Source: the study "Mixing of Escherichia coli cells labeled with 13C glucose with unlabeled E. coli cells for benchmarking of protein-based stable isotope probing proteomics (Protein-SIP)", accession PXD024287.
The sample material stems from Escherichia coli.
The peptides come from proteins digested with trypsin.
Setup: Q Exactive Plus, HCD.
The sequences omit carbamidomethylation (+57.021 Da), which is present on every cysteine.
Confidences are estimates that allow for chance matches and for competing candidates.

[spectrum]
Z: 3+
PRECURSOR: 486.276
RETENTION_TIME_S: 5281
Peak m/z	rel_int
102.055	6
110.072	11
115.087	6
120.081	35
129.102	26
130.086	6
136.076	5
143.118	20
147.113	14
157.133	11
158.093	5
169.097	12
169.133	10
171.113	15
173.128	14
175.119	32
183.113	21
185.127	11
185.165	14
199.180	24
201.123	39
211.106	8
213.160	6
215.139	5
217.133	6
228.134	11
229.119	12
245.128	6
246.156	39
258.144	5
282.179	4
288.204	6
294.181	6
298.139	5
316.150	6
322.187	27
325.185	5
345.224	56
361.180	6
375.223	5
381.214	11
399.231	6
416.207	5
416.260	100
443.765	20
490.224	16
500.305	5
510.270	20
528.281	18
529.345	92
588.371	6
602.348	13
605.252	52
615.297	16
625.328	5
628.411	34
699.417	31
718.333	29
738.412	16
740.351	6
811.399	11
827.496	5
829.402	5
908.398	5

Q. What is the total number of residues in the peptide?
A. 15 residues long.

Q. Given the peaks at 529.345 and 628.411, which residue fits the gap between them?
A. Gap 99.066: valine (V), residue mass 99.068.

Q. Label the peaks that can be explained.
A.
y1+	175.119
y2+	288.204
y3+	345.224
y4+	416.260
y5+	529.345
y6+	628.411
y9+	827.496
b2+	229.119
b3+	316.150
b9+	829.402
y1-NH3+	158.093
y4-NH3+	399.231
b2-H2O+	211.106
b3-H2O+	298.139
b8-H2O+	740.351
b9-H2O+	811.399
a1+	102.055
a2+	201.123

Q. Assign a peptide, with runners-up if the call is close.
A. EVSLNSGAAVLAGLR
Posterior probability: 99%
Another precursor seems to contribute: FPPVSPLLDEDAR [z=3] - b2+ 245.128, y2+ 246.156, y3+ 361.180, y4+ 490.224, b5+ 528.281, y5+ 605.252, y6+ 718.333